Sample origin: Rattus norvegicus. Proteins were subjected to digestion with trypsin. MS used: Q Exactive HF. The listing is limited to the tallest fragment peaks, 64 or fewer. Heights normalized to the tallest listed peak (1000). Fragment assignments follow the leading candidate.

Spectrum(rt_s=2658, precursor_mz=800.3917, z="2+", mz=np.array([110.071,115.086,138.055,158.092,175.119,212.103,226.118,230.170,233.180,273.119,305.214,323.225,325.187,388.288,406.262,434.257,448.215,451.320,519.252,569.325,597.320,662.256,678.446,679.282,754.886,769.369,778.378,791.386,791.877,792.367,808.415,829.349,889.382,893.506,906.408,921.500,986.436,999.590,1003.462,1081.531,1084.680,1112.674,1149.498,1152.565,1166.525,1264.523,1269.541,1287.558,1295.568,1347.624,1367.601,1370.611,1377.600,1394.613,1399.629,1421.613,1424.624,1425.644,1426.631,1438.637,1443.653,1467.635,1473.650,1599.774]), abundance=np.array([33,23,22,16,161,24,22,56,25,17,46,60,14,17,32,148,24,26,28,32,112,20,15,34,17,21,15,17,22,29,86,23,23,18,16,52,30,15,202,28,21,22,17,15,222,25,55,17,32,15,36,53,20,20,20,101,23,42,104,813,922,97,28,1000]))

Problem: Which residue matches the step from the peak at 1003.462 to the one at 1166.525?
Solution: Observed 163.063, residue mass 163.063, matched to tyrosine (Y).

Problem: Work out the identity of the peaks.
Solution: 1599.774 -> prec, 1166.525 -> y10, 1003.462 -> y9, 175.119 -> y1, 434.257 -> b1, 597.320 -> b2, 808.415 -> b4, 921.500 -> b5, 305.214 -> tag ion, 679.282 -> y6, 406.262 -> a1, 569.325 -> a2, 986.436 -> y9-NH3, 792.367 -> y7, 1081.531 -> b6, 519.252 -> y5, 448.215 -> y4, 889.382 -> y8-NH3, 791.877 -> prec-NH3++, 662.256 -> y6-NH3, 893.506 -> a5, 1149.498 -> y10-NH3, 791.386 -> prec-H2O++, 273.119 -> y2-NH3, 906.408 -> y8, 158.092 -> y1-NH3, 1152.565 -> b7, 325.187 -> int(PNI)

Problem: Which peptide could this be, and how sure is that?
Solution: [TMTpro]-EYPNIC[Carbamidomethyl]AGTDR, very strong

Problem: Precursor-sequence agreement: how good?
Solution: The theoretical m/z is 800.3914, which gives an error of +0.3 ppm.